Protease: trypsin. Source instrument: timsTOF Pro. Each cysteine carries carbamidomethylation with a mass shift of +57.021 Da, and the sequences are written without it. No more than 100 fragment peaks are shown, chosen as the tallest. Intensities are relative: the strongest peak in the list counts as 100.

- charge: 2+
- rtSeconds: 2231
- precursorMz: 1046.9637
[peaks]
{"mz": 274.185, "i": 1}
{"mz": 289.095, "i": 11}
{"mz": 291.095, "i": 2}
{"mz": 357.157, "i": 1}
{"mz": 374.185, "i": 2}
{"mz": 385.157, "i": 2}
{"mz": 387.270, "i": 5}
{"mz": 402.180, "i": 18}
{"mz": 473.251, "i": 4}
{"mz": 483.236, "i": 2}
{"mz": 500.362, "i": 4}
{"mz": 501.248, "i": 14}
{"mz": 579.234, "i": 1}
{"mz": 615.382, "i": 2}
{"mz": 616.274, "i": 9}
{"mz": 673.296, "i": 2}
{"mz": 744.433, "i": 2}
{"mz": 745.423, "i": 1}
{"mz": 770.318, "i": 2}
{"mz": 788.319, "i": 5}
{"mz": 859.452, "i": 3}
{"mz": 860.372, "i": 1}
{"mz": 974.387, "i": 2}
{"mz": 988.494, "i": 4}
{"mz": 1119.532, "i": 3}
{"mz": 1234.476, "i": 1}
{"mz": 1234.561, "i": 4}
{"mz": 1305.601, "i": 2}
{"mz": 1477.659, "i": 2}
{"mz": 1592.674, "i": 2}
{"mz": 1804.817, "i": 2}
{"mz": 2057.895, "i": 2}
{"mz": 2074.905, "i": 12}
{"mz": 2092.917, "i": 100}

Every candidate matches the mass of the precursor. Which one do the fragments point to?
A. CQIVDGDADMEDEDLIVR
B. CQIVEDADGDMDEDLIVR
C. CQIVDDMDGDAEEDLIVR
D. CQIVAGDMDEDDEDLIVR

A fits best. Matched b and y fragment ions: 21 for A, 12 for B, 12 for C and 12 for D.

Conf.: 99%
Labelled peaks:
y_2 +VR	274.185
y_3 +I	387.270
y_4 +L	500.362
y_5 +D	615.382
y_6 +E	744.433
y_7 +D	859.452
y_8 +E	988.494
y_9 +M	1119.532
y_10 +D	1234.561
y_11 +A	1305.601
y_13 +GD	1477.659
y_14 +D	1592.674
y_16 +IV	1804.817
b_2 +CQ	289.095
b_3 +I	402.180
b_4 +V	501.248
b_5 +D	616.274
b_6 +G	673.296
b_7 +D	788.319
b_9 +AD	974.387
b_11 +ME	1234.476
b_3-NH3	385.157
b_4-H2O	483.236
b_7-H2O	770.318
a_3	374.185
a_4	473.251
precursor	2092.917